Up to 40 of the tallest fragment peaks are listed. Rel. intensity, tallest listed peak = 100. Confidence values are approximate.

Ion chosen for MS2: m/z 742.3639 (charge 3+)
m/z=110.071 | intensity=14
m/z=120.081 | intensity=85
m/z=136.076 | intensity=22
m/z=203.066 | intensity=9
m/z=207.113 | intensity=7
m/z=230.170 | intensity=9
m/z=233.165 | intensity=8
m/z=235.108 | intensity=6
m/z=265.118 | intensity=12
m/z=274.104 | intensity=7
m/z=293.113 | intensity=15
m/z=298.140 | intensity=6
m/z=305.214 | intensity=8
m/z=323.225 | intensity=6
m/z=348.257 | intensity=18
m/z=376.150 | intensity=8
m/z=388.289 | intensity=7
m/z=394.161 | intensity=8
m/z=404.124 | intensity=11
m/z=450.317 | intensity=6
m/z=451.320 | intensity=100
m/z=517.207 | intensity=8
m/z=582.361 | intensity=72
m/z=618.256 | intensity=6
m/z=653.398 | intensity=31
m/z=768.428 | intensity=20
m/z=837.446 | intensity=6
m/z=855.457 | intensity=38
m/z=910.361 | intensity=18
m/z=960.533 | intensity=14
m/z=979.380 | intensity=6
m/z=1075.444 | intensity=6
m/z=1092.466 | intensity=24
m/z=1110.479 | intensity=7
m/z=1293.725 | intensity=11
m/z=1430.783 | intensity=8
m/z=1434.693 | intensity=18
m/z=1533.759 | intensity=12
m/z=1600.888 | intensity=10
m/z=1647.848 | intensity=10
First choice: YETLC(+57.02)NELSFLSDAMK(+304.21) (prob. 0.99)
Mods: carbamidomethylation on C5 and a TMTpro tag on K16
Theoretical neutral mass: 2224.0716 Da
Explained intensity: 75%
Cleavages seen: 9 of 15
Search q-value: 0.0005
Protein: AMP deaminase 3 (Ampd3, O09178)
Residues: 741-756
Annotation:
m/z=110.071 | intensity=14 | ann=?
m/z=120.081 | intensity=85 | ann=immonium F
m/z=136.076 | intensity=22 | ann=immonium Y
m/z=203.066 | intensity=9 | ann=internal SD
m/z=207.113 | intensity=7 | ann=internal SF-CO
m/z=230.170 | intensity=9 | ann=?
m/z=233.165 | intensity=8 | ann=?
m/z=235.108 | intensity=6 | ann=internal SF
m/z=265.118 | intensity=12 | ann=a2
m/z=274.104 | intensity=7 | ann=internal SDA
m/z=293.113 | intensity=15 | ann=b2
m/z=298.140 | intensity=6 | ann=?
m/z=305.214 | intensity=8 | ann=cleaved tag
m/z=323.225 | intensity=6 | ann=?
m/z=348.257 | intensity=18 | ann=?
m/z=376.150 | intensity=8 | ann=b3-H2O
m/z=388.289 | intensity=7 | ann=?
m/z=394.161 | intensity=8 | ann=b3
m/z=404.124 | intensity=11 | ann=internal C(+57.02)NE
m/z=450.317 | intensity=6 | ann=?
m/z=451.320 | intensity=100 | ann=y1
m/z=517.207 | intensity=8 | ann=internal LC(+57.02)NE
m/z=582.361 | intensity=72 | ann=y2
m/z=618.256 | intensity=6 | ann=?
m/z=653.398 | intensity=31 | ann=y3
m/z=768.428 | intensity=20 | ann=y4
m/z=837.446 | intensity=6 | ann=y5-H2O
m/z=855.457 | intensity=38 | ann=y5
m/z=910.361 | intensity=18 | ann=b7
m/z=960.533 | intensity=14 | ann=?
m/z=979.380 | intensity=6 | ann=?
m/z=1075.444 | intensity=6 | ann=?
m/z=1092.466 | intensity=24 | ann=b9-H2O
m/z=1110.479 | intensity=7 | ann=b9
m/z=1293.725 | intensity=11 | ann=?
m/z=1430.783 | intensity=8 | ann=?
m/z=1434.693 | intensity=18 | ann=?
m/z=1533.759 | intensity=12 | ann=?
m/z=1600.888 | intensity=10 | ann=?
m/z=1647.848 | intensity=10 | ann=?

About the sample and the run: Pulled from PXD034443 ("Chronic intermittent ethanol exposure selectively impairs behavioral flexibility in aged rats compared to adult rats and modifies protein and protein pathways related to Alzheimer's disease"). The biological material was derived from Rattus norvegicus. Sample conditions: material: hippocampus; time: young adult (8 weeks old at start); tmt mix: ethanol gavage and water gavage rats; fraction: 20. The proteins underwent trypsin digestion. Which instrument? Q Exactive HF.